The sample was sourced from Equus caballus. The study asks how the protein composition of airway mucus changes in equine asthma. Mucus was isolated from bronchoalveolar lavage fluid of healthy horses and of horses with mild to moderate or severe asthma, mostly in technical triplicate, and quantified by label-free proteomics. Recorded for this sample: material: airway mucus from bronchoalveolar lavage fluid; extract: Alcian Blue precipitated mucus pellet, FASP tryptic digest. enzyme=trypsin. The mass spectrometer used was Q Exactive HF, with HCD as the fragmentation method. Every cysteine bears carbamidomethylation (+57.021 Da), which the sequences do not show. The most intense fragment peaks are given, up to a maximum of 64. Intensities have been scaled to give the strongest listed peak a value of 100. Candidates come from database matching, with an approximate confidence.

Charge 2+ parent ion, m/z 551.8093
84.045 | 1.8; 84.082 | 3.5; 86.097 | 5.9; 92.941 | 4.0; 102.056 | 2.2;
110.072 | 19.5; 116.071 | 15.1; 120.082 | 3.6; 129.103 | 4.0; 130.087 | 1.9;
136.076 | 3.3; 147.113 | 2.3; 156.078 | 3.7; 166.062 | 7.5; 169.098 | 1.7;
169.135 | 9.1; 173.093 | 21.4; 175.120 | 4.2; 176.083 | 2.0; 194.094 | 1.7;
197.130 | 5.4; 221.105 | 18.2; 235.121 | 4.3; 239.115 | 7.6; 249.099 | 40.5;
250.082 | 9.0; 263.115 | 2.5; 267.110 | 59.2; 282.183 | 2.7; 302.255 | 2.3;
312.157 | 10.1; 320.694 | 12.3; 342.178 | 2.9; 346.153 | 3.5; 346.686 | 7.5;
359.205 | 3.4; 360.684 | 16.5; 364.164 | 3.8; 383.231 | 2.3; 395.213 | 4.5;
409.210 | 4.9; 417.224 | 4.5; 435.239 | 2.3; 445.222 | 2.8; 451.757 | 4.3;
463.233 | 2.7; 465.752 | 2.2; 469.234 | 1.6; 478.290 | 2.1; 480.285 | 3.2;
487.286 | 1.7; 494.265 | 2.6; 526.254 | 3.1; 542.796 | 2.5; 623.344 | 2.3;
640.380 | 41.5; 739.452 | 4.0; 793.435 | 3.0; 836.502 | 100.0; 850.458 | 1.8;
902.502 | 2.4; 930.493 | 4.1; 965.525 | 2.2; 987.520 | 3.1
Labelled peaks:
| m/z | ion |
|---|---|
| 175.120 | y1+ |
| 359.205 | y3+ |
| 640.380 | y6+ |
| 320.694 | y6++ |
| 739.452 | y7+ |
| 836.502 | y8+ |
| 487.286 | y9++ |
| 267.110 | b2+ |
| 364.164 | b3+ |
| 463.233 | b4+ |
| 342.178 | y3-NH3+ |
| 249.099 | b2-H2O+ |
| 346.153 | b3-H2O+ |
| 445.222 | b4-H2O+ |
| 102.056 | a1+ |
| 239.115 | a2+ |
| 435.239 | a4+ |
| 542.796 | precursor-H2O++ |
| 169.098 | internal PA |
| 169.135 | internal PV-CO |
| 197.130 | internal PV |
| 235.121 | internal HP |
| 282.183 | internal PAL |
| 84.045 | imm(E-H2O) |
| 86.097 | imm(L/I) |
| 110.072 | imm(H) |
Peptide: EHPVPALPSR
How sure: near certain, 99%
Alternative assignments: nothing close
Mods: none
Formula: C49H79N15O14
Precursor mass error: +9.9 ppm
Intensity explained: 64%
Protein match: Hematopoietic cell-specific Lyn substrate 1 (HCLS1, A0A9L0TC63)
Residues: 322-331
Species: Equus caballus
Order taken from the database: P5-L7, P8-S9